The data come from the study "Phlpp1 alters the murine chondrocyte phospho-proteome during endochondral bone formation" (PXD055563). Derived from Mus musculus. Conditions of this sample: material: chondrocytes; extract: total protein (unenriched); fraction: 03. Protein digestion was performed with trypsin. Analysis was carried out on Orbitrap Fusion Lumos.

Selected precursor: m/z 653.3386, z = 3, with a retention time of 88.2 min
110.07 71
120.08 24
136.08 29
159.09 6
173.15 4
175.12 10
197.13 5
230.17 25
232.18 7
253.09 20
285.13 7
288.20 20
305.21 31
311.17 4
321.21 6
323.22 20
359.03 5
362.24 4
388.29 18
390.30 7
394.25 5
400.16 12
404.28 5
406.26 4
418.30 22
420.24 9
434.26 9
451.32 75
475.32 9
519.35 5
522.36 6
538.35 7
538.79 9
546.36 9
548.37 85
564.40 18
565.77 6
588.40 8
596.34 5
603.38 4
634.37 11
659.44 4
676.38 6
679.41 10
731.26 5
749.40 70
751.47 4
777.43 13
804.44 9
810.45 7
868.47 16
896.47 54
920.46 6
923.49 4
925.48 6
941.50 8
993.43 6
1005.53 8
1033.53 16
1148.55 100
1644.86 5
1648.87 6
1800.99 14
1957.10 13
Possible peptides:
1) [TMTpro]-ITDDFHDMMPK[TMTpro]: high, 99%
Theoretical neutral mass: 1956.9935 Da; Error: +0.3 ppm; Cleavages seen: 10 of 10; Protein: Endoplasmin (Hsp90b1, P08113); Neutral mass: 1956.994 Da; Peptide ends: one end was not made by the enzyme; Residues the ladder does not order: none
Annotation:
y1 +K[TMTpro]: 451.32
y2 +P: 548.37
y3 +M: 679.41
y4 +M: 810.45
y5 +D: 925.48
b1 +[TMTpro]-I: 418.30
b2 +T: 519.35
b3 +D: 634.37
b4 +D: 749.40
b5 +F: 896.47
b6 +H: 1033.53
b7 +D: 1148.55
b7-H2O²⁺: 565.77
a1: 390.30
a5: 868.47
a6: 1005.53
internal HD: 253.09
internal FH: 285.13
internal DFH: 400.16
imm(H): 110.07
imm(F): 120.08
tag ion: 305.21